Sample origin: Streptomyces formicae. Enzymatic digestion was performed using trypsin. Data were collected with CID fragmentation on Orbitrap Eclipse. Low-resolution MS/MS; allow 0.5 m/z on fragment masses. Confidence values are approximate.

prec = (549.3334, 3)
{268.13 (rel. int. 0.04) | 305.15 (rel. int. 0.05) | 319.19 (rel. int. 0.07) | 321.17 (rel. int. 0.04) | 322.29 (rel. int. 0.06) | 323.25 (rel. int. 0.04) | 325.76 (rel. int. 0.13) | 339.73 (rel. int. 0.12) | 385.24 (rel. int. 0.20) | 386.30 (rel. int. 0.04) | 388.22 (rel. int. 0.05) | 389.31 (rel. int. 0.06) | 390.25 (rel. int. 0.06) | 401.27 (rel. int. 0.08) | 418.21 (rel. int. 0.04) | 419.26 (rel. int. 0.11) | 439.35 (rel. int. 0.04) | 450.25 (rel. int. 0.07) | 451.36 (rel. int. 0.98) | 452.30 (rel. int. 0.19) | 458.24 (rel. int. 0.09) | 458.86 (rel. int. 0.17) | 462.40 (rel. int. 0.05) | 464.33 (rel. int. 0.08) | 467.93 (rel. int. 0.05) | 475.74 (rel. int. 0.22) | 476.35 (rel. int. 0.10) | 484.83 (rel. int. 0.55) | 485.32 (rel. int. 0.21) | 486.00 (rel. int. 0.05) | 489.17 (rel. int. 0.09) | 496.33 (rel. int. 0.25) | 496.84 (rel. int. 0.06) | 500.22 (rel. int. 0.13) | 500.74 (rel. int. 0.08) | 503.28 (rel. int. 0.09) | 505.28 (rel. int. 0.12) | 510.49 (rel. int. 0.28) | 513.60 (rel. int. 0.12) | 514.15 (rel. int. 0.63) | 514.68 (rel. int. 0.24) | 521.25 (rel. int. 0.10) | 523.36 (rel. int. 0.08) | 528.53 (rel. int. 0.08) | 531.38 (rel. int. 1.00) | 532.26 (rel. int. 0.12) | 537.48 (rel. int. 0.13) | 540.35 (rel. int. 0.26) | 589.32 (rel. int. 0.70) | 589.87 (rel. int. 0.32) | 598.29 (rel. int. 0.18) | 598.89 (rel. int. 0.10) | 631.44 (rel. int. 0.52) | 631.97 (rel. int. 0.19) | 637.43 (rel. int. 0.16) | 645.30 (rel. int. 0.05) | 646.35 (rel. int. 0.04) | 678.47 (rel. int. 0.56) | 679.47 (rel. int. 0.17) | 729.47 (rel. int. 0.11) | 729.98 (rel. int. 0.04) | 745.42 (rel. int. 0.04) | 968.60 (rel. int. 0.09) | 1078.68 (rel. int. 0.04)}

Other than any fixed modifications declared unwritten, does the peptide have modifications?
Yes. On the peptide: a TMTpro tag on the N-terminus, oxidation on M1 and a TMTpro tag on K9.

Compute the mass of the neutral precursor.
It is 1644.978 Da, since (m/z − 1.00728) × 3 gives that value.

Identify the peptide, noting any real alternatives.
* (+304.21)-M(+15.99)LIPSFSVK(+304.21) [firm, 98%]

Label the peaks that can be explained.
m/z 319.19: y3 2+
m/z 388.22: b4 2+
m/z 451.36: y1
m/z 484.83: y6 2+
m/z 496.33: b6-H2O 2+
m/z 505.28: b6 2+
m/z 537.48: a2
m/z 598.29: b8 2+ or y8 2+
m/z 637.43: y3
m/z 678.47: b3
m/z 679.47: b3 isotope
m/z 968.60: y6
m/z 1078.68: b7-H2O

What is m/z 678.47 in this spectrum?
The ion at m/z 678.47 is b3, corresponding to the first 3 residues (MLI), charge 1+.

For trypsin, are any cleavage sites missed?
No.

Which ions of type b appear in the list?
b3, b4 and b6.

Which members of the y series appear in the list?
y1, y3 and y6.